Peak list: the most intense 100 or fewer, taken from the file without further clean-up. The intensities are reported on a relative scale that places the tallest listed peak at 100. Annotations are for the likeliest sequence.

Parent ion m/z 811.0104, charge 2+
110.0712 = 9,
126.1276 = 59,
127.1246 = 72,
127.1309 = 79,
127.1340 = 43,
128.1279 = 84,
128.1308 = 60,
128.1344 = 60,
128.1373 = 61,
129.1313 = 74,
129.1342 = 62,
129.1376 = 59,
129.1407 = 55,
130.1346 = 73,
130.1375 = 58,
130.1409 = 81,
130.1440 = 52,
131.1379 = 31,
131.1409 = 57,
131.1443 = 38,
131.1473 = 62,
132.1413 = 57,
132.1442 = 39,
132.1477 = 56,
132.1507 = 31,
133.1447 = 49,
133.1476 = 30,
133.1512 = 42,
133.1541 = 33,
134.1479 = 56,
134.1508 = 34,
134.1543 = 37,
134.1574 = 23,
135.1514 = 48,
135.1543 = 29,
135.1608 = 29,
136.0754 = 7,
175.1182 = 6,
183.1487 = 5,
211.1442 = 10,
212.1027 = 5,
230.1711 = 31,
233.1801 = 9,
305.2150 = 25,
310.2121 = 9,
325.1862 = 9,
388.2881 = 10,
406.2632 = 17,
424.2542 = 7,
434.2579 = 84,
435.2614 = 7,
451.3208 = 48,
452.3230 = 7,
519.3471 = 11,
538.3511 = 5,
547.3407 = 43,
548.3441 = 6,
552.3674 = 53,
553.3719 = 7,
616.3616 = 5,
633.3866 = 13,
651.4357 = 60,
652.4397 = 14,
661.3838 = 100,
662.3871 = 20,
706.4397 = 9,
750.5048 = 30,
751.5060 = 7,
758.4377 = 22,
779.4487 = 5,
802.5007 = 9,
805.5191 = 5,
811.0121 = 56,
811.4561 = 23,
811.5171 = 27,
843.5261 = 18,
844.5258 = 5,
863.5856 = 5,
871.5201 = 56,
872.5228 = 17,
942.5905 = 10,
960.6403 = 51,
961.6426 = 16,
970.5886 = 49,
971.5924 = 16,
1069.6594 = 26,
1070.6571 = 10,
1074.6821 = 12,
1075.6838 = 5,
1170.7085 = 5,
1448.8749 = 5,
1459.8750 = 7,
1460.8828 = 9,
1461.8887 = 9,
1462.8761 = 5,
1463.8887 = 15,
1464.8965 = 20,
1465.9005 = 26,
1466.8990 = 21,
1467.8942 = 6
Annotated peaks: 451.3208 y(1) +K[+304.2071]; 552.3674 y(2) +T; 651.4357 y(3) +V; 750.5048 y(4) +V; 863.5856 y(5) +L; 960.6403 y(6) +P; 1074.6821 y(7) +N; 434.2579 b(1) +[+304.2071]-E; 547.3407 b(2) +I; 661.3838 b(3) +N; 758.4377 b(4) +P; 871.5201 b(5) +L; 970.5886 b(6) +V; 1069.6594 b(7) +V; 1170.7085 b(8) +T; 406.2632 a(1); 519.3471 a(2); 633.3866 a(3); 843.5261 a(5); 942.5905 a(6); 802.5007 precursor-NH3 2+; 811.0121 precursor 2+; 183.1487 PL-CO internal; 211.1442 PL internal; 212.1027 NP internal; 310.2121 PLV internal; 325.1862 INP internal; 424.2542 NPLV internal; 305.2150 cleaved tag; 126.1276 reporter ion; 127.1246 reporter ion; 127.1309 reporter ion; 127.1340 reporter ion; 128.1279 reporter ion; 128.1308 reporter ion; 128.1344 reporter ion; 128.1373 reporter ion; 129.1313 reporter ion; 129.1342 reporter ion; 129.1376 reporter ion; 129.1407 reporter ion; 130.1346 reporter ion; 130.1375 reporter ion; 130.1409 reporter ion; 130.1440 reporter ion; 131.1379 reporter ion; 131.1409 reporter ion; 131.1443 reporter ion; 131.1473 reporter ion; 132.1413 reporter ion; 132.1442 reporter ion; 132.1477 reporter ion; 132.1507 reporter ion; 133.1447 reporter ion; 133.1476 reporter ion; 133.1512 reporter ion; 133.1541 reporter ion; 134.1479 reporter ion; 134.1508 reporter ion; 134.1543 reporter ion; 134.1574 reporter ion; 135.1514 reporter ion; 135.1543 reporter ion; 135.1608 reporter ion; 435.2614 b(1) M+1; 452.3230 y(1) M+1; 548.3441 b(2) M+1; 553.3719 y(2) M+1; 652.4397 y(3) M+1; 662.3871 b(3) M+1; 751.5060 y(4) M+1; 811.5171 precursor 2+ M+1; 844.5258 a(5) M+1; 872.5228 b(5) M+1; 961.6426 y(6) M+1; 971.5924 b(6) M+1; 1070.6571 b(7) M+1; 1075.6838 y(7) M+1
Ranking:
* [+304.2071]-EINPLVVTK[+304.2071]: 99%
Monoisotopic mass: 1620.0107 Da | Precursor error: -2.8 ppm | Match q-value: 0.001 | Protein's organism: Homo sapiens | Neutral mass: 1620.006 Da | Specificity: one end was not made by the enzyme | Residues whose order the peaks leave open: none

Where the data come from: Sample organism: Homo sapiens. The sample: material: cells. Proteolytic enzyme: trypsin. Precursor fragmentation: HCD.